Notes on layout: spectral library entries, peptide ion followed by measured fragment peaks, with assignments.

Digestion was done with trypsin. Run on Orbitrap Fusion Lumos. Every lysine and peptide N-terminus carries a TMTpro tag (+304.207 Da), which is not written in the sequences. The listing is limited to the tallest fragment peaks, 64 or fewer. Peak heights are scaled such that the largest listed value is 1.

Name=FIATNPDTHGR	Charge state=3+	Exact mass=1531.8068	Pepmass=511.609
mz,RelativeIntensity,assignment
110.071,0.62,imm. H
225.099,0.08,
226.826,0.20,
230.170,0.10,
232.140,0.05,y2+
233.181,0.05,
239.114,0.06,
253.093,0.14,
305.214,0.15,cleaved tag
335.711,0.04,
336.211,0.32,
341.666,0.15,y6++
345.217,0.20,
355.218,0.07,
369.199,0.06,y3+
376.252,0.25,
388.288,0.10,
393.724,0.14,
402.730,0.14,
446.284,0.07,
447.289,0.49,
450.317,0.10,
451.320,0.78,
452.285,0.41,b1+
470.246,0.28,y4+
477.788,0.07,
491.786,0.13,
499.973,0.07,
505.976,0.27,
542.310,0.11,
551.365,0.11,
552.367,1.00,
560.373,0.71,
565.366,0.37,b2+
585.274,0.14,y5+
630.410,0.13,
631.410,0.99,
636.405,0.23,b3+
678.392,0.12,
682.326,0.35,y6+
686.897,0.16,
687.398,0.22,
688.903,0.21,
689.425,0.25,
719.443,0.06,b4-H2O+
730.478,0.25,
737.452,0.06,b4+
786.443,0.06,
796.370,0.05,y7+
804.453,0.22,
838.484,0.06,
839.483,0.11,
844.503,0.13,
845.505,0.85,
903.524,0.09,
974.562,0.08,
982.560,0.04,
1193.635,0.04,
1195.640,0.05,
1201.661,0.05,
1211.655,0.06,
1213.652,0.09,
1219.678,0.05,
1223.689,0.06,
END
Probability correct: 99%

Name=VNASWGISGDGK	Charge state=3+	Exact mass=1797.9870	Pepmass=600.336
mz,RelativeIntensity,assignment
159.092,0.29,imm. W
213.160,0.06,
226.815,0.17,
226.831,0.13,
230.170,0.09,
260.088,0.06,int. SGD
272.135,0.06,
276.166,0.35,
289.162,0.04,
295.186,0.05,
305.214,0.15,cleaved tag
323.225,0.03,
351.710,0.03,
364.206,0.05,
371.203,0.11,
388.287,0.10,
404.284,0.15,b1+
406.264,0.05,
413.716,0.04,
418.299,0.04,
419.258,0.11,
434.257,0.05,
451.249,0.12,
451.320,0.30,y1+
482.349,0.10,
508.341,0.58,y2+
518.328,0.19,b2+
532.341,0.14,
534.318,0.16,
561.370,0.06,a3+
583.353,0.11,
589.358,0.22,b3+
591.363,1.00,
623.369,0.20,y3+
646.383,0.33,
658.384,0.20,b4-H2O+
676.395,0.55,b4+
680.390,0.40,y4+
702.412,0.08,
706.375,0.16,
720.423,0.09,
745.455,0.19,
749.416,0.08,y5-H2O+
767.421,0.46,y5+
790.437,0.24,
826.429,0.03,
833.464,0.03,
834.482,0.07,a5+
843.436,0.07,
844.457,0.08,b5-H2O+
852.475,0.04,
862.476,0.08,b5+
901.488,0.09,b6-H2O+
918.492,0.03,
919.497,0.60,b6+
937.531,0.06,y7+
952.558,0.04,
1020.582,0.10,
1021.577,0.10,
1024.596,0.09,
1026.600,0.14,
1036.563,0.04,
1044.615,0.08,
1053.567,0.17,
END
Probability correct: 99%

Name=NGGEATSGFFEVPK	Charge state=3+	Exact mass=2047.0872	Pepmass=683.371
mz,RelativeIntensity,assignment
120.081,0.25,imm. F
205.097,0.02,int. GF
225.043,0.03,
226.822,0.22,
230.170,0.03,
239.095,0.03,
249.124,0.03,int. FE-CO
267.150,0.03,int. FF-CO
274.689,0.09,y2++
277.117,0.13,int. FE
295.143,0.02,int. FF
300.060,0.01,
305.215,0.03,cleaved tag
331.675,0.02,
367.193,0.09,
388.289,0.04,
394.716,0.01,
408.711,0.04,
417.718,0.11,
419.256,0.03,b1+
443.222,0.11,
451.319,0.19,y1+
452.227,0.08,
471.733,0.08,
480.738,0.22,
517.425,0.01,
518.265,0.01,
530.875,0.01,
531.273,0.01,
533.301,0.01,b3+
547.320,0.01,
547.371,0.07,
548.372,1.00,y2+
579.377,0.02,
640.391,0.02,
647.445,0.07,y3+
662.342,0.15,b4+
667.373,0.03,
733.379,0.23,b5+
745.478,0.02,
765.449,0.01,
766.442,0.02,
776.483,0.04,y4+
790.401,0.02,
816.415,0.03,b6-H2O+
834.428,0.10,b6+
866.486,0.01,
903.447,0.03,b7-H2O+
906.495,0.03,
921.458,0.06,b7+
960.468,0.05,b8-H2O+
970.531,0.01,
977.481,0.02,
978.480,0.29,b8+
1055.685,0.01,
1097.555,0.05,a9+
1125.547,0.15,b9+
1272.626,0.02,b10+
1401.655,0.02,b11+
END
Probability correct: 99%

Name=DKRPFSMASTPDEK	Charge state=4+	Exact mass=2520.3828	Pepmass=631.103
mz,RelativeIntensity,assignment
185.092,0.12,int. PD-CO
213.087,0.25,int. PD
226.822,0.27,
230.170,0.11,
232.176,0.07,
233.185,0.05,
281.679,0.04,y2-H2O++
292.184,0.04,
296.203,0.03,
305.214,0.11,cleaved tag
314.134,0.05,int. TPD
333.188,0.04,
342.129,0.11,int. PDE
387.719,0.11,y4-H2O++
388.288,0.11,
396.725,0.75,y4++
420.242,0.36,b1+
447.244,0.06,y5++
450.319,0.03,
451.320,0.73,y1+
481.620,0.07,
481.954,0.08,
490.951,0.06,b7+++
496.313,0.09,b3-NH3++
543.640,0.41,b9+++
562.650,0.22,
567.992,0.50,
571.320,0.22,
577.323,0.27,b10+++
580.363,0.83,y2+
622.348,0.08,
648.015,0.18,b12+++
661.887,0.08,b6-NH3++
695.389,1.00,y3+
771.440,0.28,b8++
787.760,0.17,
788.089,0.28,
792.442,0.96,y4+
805.951,0.16,b9-H2O++
814.957,0.54,b9++
843.470,0.27,
851.483,0.40,
856.475,0.21,b10-H2O++
865.480,0.37,b10++
971.518,0.15,b12++
974.519,0.07,
1036.039,0.04,b13++
1069.556,0.03,
1084.573,0.03,
1092.056,0.03,
1098.070,0.05,
1100.066,0.07,
1102.063,0.09,
1106.083,0.14,
1282.721,0.03,
1524.816,0.04,
1530.831,0.04,
1540.822,0.05,
1542.833,0.08,
1546.844,0.06,
1557.822,0.03,
1575.830,0.04,
1787.901,0.03,
2044.991,0.03,
END
Probability correct: 99%